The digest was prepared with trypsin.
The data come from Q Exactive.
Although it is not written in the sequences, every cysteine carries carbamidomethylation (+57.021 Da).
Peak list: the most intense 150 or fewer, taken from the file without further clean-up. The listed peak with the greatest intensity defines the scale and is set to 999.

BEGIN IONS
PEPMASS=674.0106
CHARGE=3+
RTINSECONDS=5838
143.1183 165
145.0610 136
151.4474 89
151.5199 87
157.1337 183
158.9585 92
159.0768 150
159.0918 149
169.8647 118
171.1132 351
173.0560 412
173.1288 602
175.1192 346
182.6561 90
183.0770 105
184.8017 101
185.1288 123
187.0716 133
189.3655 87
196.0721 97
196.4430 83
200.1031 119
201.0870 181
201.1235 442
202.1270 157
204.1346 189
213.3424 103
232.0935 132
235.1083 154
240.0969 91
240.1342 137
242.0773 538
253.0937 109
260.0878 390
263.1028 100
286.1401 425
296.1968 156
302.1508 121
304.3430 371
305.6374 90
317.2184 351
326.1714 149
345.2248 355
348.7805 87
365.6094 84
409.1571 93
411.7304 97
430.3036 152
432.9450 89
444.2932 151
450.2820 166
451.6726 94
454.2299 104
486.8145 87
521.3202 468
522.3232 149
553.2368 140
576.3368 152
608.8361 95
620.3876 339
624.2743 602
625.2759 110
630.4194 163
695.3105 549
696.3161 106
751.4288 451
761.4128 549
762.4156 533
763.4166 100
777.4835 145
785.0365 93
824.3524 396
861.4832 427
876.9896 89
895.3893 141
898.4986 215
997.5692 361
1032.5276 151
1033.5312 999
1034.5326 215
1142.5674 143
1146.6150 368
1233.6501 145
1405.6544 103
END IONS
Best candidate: DHGATAAAEAQGYFLSILGK
Probability correct: 99%
Other possibilities: none close
Mods: none
Chemical formula: C90H138N24O29
Theoretical neutral mass: 2019.0062 Da
Error: +1.9 ppm
Backbone bonds with an ion: 12 of 19
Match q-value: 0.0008
Precursor neutral mass: 2019.010 Da
Order not shown by the fragments: D1-H2, G3-A6, G12-Y13, L15-S16, G19-K20
Assignments: y(2) (204.1346), b(2) (253.0937), y(3) (317.2184), y(4) (430.3036), b(6) (553.2368), b(7) (624.2743), b(7) M+1 (625.2759), y(6) (630.4194), b(8) (695.3105), b(8) M+1 (696.3161), y(7) (777.4835), b(9) (824.3524), b(10) (895.3893), y(9) (997.5692)